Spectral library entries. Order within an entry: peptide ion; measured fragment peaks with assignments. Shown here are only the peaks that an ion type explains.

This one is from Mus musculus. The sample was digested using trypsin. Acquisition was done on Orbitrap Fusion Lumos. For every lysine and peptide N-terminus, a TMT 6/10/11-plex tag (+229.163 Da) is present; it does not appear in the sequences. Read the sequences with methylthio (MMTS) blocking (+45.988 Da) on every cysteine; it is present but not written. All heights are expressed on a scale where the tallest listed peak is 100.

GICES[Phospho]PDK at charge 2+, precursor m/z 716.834
102.055|3 = immonium E;
230.170|31 = cleaved tag;
287.191|4 = b1;
372.280|5 = a2;
376.275|31 = y1;
400.275|6 = b2;
549.271|4 = b3;
570.344|2 = y3-H2O;
588.354|17 = y3;
650.319|3 = a4;
657.375|3 = y4-H3PO4;
667.844|100 = p-H3PO4++;
678.314|6 = b4;
707.827|3 = p-H2O++;
747.335|16 = b5-H3PO4;
786.417|2 = y5-H3PO4;
935.413|3 = y6-H3PO4;
959.414|7 = b7-H3PO4;
1057.389|2 = b7
Conf.: confident

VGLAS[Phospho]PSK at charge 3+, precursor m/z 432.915
230.170|33 = cleaved tag;
280.684|11 = y3++;
301.243|4 = a1;
315.195|9 = y4-H3PO4++;
329.238|11 = b1;
350.713|7 = y5-H3PO4++;
376.275|39 = y1;
386.259|54 = b2;
400.256|10 = p-H3PO4+++;
445.296|7 = y2-H2O;
463.307|100 = y2;
471.348|32 = a3;
499.343|66 = b3;
542.386|4 = a4;
560.360|4 = y3;
570.381|6 = b4;
639.402|11 = b5-H3PO4;
700.418|6 = y5-H3PO4
Conf.: confident